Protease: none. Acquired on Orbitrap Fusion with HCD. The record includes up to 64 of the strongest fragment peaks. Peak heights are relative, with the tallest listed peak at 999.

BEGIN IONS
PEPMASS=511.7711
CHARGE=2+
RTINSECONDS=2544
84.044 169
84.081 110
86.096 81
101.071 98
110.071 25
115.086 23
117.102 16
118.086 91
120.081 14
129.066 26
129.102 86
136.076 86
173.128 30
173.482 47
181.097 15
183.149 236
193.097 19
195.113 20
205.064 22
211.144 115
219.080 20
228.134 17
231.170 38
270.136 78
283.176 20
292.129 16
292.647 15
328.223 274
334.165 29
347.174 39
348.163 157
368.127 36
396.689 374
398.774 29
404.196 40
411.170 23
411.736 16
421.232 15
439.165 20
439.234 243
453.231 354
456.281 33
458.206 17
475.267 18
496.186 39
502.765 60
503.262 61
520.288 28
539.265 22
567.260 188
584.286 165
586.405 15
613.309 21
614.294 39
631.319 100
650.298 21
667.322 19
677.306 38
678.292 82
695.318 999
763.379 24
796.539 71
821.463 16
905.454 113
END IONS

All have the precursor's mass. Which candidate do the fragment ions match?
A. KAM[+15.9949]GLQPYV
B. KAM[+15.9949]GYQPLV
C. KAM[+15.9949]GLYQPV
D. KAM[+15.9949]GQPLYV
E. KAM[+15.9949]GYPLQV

Chosen: B (KAM[+15.9949]GYQPLV). The b and y ion matches total 5 for A, 12 for B, 5 for C, 5 for D and 7 for E.

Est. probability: 0.99
Fragment ions:
118.086  y1 +V
231.170  y2 +L
328.223  y3 +P
456.281  y4 +Q
347.174  b3 +KAM[+15.9949]
404.196  b4 +G
567.260  b5 +Y
695.318  b6 +Q
348.163  b6 2+
396.689  b7 2+ +P
905.454  b8 +L
453.231  b8 2+
283.176  b3-CH4SO
631.319  b6-CH4SO
677.306  b6-H2O
678.292  b6-NH3
539.265  a5
667.322  a6
502.765  precursor-H2O 2+
503.262  precursor-NH3 2+
183.149  internal PL-CO
205.064  internal M[+15.9949]G
211.144  internal PL
219.080  internal AM[+15.9949]
292.129  internal YQ
368.127  internal M[+15.9949]GY
439.165  internal AM[+15.9949]GY
496.186  internal M[+15.9949]GYQ
84.044  Imm-Q-NH3
84.081  Imm-K-NH3
86.096  Imm-L/I
101.071  Imm-Q
136.076  Imm-Y